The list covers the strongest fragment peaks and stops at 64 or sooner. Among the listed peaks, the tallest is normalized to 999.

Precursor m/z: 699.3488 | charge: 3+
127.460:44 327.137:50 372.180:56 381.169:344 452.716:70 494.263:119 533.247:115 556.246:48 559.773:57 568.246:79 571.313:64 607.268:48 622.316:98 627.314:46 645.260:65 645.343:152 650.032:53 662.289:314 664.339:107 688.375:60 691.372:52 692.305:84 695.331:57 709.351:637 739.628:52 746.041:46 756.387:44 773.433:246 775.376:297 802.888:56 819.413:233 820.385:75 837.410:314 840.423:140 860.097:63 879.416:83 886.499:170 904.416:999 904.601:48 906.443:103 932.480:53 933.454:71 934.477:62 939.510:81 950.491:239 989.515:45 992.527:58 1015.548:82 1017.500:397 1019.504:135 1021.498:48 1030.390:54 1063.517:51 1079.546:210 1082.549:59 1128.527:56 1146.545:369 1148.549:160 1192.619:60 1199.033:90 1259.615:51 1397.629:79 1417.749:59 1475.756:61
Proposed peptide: RTM(+15.99)QELEIELQSQLSM(+15.99)K
Confidence in the match: 99%
Monoisotopic mass: 2095.0289 Da
Precursor error: -2.1 ppm
Backbone bonds with an ion: 10 of 16
Protein's organism: Homo sapiens
Precursor neutral mass: 2095.025 Da
Residues whose order the peaks leave open: R1-Q4, L14-K17
Marked peaks: 494.26 is y4+ | 622.32 is y5+ | 709.35 is y6+ | 837.41 is y7+ | 950.49 is y8+ | 1079.55 is y9+ | 1192.62 is y10+ | 533.25 is b4+ | 662.29 is b5+ | 775.38 is b6+ | 904.42 is b7+ | 452.72 is b7++ | 1017.50 is b8+ | 1146.55 is b9+ | 1259.62 is b10+ | 820.39 is y7-NH3+ | 886.50 is y8-CH4SO+ | 932.48 is y8-H2O+ | 645.26 is b5-NH3+ | 840.42 is b7-CH4SO+ | 1082.55 is b9-CH4SO+ | 1128.53 is b9-H2O+

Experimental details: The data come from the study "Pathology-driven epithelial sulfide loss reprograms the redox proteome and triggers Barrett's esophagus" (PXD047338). The sample comes from Homo sapiens. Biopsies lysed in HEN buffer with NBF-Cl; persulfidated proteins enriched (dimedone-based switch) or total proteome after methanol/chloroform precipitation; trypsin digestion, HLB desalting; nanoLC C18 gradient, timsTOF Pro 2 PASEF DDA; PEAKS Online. Digestion protease: trypsin. The instrument was timsTOF Pro 2.